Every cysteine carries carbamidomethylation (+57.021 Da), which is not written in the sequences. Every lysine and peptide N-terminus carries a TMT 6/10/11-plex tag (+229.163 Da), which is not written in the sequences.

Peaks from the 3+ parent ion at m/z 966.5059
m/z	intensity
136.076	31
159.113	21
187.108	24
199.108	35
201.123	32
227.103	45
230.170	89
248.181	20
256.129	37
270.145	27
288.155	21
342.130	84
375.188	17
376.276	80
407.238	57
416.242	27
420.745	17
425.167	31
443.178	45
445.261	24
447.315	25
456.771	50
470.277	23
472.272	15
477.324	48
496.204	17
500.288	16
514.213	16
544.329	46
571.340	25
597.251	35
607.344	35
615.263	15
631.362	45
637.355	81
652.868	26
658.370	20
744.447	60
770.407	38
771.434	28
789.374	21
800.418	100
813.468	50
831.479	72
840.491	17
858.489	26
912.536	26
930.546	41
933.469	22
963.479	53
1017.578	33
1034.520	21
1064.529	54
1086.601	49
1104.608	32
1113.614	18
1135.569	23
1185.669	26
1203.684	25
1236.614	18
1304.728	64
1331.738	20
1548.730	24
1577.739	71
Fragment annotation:
y_1: 376.276
y_2: 447.315
y_3: 607.344
y_4: 770.407
y_5: 933.469
y_6: 1034.520
y_7: 1135.569
y_8: 1236.614
b_2: 445.261
b_3: 544.329
b_4: 631.362
b_5: 744.447
b_6: 831.479
b_7: 930.546
b_8: 1017.578
b_9: 1104.608
b_10: 1203.684
b_11: 1304.728
b_6-H2O: 813.468
b_7-H2O: 912.536
b_9-H2O: 1086.601
b_10-H2O: 1185.669
internal SLS-H2O: 270.145
internal SLS: 288.155
internal SSVT: 375.188
imm. Y: 136.076
cleaved tag: 230.170
Leading candidate: SQVSLSVSSVTLEDTTTYYCAK - medium

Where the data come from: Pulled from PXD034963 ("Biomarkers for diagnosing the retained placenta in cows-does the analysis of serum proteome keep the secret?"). Derived from Bos taurus. Sample details: material: serum; time: 12-24 h after calving; mixed groups: retained placenta and physiologic puerperium samples plus pooled internal standard. For digestion, trypsin was used. Acquired on Q Exactive.